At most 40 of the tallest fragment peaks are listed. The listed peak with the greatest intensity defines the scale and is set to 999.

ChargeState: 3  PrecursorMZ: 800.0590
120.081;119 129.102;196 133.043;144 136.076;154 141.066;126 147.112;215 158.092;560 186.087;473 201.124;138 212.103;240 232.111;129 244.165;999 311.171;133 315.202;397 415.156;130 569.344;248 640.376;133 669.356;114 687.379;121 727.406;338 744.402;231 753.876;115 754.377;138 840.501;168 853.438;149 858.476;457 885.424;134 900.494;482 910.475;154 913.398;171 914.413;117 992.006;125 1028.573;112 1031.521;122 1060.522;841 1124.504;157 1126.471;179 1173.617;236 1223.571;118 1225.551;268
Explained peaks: -
Ranked matches: unassigned

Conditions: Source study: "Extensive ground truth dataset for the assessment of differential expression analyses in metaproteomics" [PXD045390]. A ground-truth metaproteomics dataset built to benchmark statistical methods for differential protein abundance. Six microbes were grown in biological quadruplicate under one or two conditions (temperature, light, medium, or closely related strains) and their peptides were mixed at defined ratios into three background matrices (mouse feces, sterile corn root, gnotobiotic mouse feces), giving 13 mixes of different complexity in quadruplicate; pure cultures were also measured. Enzyme: trypsin. Instrument: Orbitrap Exploris 480, HCD.